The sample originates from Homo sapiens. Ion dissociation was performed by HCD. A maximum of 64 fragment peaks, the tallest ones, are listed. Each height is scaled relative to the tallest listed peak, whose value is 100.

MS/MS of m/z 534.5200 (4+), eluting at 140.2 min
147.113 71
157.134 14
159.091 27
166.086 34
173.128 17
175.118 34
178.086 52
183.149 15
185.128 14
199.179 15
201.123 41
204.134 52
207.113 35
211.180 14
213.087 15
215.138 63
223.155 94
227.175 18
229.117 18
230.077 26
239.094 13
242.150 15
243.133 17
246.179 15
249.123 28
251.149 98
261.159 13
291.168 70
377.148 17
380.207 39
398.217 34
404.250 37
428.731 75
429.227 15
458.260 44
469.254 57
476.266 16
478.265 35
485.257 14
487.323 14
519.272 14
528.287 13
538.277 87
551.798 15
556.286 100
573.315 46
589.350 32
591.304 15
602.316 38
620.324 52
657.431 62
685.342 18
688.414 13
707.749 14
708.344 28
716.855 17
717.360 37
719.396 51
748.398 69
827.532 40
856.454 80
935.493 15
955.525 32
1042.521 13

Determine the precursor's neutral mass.
The calculation (m/z − 1.00728) × 4 returns 2134.051 Da.

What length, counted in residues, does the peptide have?
It has 19 residues.

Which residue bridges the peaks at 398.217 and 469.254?
Spacing 71.037 -> alanine (A), residue mass 71.037.

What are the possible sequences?
HIFASFNDTFVHVTDLSGK (almost certain, 99%)

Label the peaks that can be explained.
  147.113 y1
  173.128 internal-VT-CO
  201.123 internal-VT
  204.134 y2
  223.155 a2
  229.117 internal-DL
  230.077 internal-ND
  249.123 internal-TF
  251.149 b2
  261.159 internal-IF
  291.168 y3
  380.207 b3-H2O
  398.217 b3
  404.250 y4
  428.731 y8 2+
  469.254 b4
  478.265 y9 2+
  519.272 y5
  538.277 b5-H2O
  551.798 y10 2+
  556.286 b5
  602.316 y11 2+
  620.324 y6
  685.342 b6-H2O
  708.344 y13-NH3 2+
  716.855 y13 2+
  719.396 y7
  856.454 y8
  955.525 y9

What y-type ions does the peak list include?
y1, y2, y3, y4, y5, y6, y7, y8, y9, y10, y11 and y13.

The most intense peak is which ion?
The ion b5 gives the peak at m/z 556.286; it corresponds to the first 5 residues (HIFAS), charge 1+.